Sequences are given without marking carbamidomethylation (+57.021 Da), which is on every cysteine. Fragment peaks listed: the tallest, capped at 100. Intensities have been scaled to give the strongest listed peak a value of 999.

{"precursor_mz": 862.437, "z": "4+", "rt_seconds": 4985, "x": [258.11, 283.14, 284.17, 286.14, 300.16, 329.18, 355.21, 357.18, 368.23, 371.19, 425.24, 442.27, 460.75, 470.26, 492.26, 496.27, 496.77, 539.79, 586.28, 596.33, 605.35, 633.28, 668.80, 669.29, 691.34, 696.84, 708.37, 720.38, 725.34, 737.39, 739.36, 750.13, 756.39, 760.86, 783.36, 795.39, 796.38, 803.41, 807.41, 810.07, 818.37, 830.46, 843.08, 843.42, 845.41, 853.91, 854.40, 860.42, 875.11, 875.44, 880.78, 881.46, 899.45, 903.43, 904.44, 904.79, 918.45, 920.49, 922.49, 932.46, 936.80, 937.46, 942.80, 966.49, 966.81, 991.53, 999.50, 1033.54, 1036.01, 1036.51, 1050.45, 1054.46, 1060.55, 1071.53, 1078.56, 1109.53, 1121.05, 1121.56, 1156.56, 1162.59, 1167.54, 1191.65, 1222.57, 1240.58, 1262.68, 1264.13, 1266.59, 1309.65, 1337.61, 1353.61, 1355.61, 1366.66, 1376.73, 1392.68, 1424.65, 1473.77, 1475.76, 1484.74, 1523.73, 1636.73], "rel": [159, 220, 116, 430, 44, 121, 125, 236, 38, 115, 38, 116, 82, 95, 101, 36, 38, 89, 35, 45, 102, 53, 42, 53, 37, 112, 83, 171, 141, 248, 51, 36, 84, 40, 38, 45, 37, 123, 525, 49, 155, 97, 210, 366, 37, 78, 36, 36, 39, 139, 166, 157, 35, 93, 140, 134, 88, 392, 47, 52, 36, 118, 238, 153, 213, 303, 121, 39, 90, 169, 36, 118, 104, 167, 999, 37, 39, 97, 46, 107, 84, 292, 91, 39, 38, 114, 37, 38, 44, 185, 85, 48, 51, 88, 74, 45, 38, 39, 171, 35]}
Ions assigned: 1078.56: y10, 807.41: y7, 286.14: int. VAD, 920.49: y8, 843.42: b25^3 iso1, 991.53: y9, 1191.65: y11, 737.39: y14^2, 942.80: y27^3, 357.18: int. VADA, 283.14: int. PNA, 843.08: b25^3, 720.38: y6, 1036.51: b20^2 iso1, 1071.53: y20^2, 880.78: b26^3, 258.11: int. ADA, 966.49: y28^3, 904.44: y26^3, 355.21: y3, 999.50: y29^3, 329.18: int. LTN, 284.17: y2, 371.19: int. ADAL, 1264.13: b25^2, 1060.55: y10-H2O, 605.35: y5, 492.26: y4, 1121.56: y21^2 iso1, 1036.01: b20^2, 539.79: y10^2, 460.75: y8^2, 1376.73: y13, 1156.56: y22^2, 1473.77: y14, 596.33: y11^2, 1121.05: y21^2, 1262.68: y12, 496.77: y9^2 iso1, 860.42: y16^2, 496.27: y9^2
Best match: HGKKVADALTNAVAHVDDMPNALSALSDLHAHK
Confidence: fairly confident
Not ruled out: none in contention
Molecular formula: C148H240N46O47S
Matched intensity: 63%

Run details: Sample species: Homo sapiens. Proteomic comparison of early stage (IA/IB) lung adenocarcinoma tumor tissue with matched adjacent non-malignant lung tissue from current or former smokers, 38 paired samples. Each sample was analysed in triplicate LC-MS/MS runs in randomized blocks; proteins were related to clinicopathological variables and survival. Sample details: material: lung tissue; clinical group: adjacent non-malignant lung tissue; method: nanoLC-MS/MS, Q Exactive Plus, data-dependent, label-free. Fragmentation was carried out by HCD.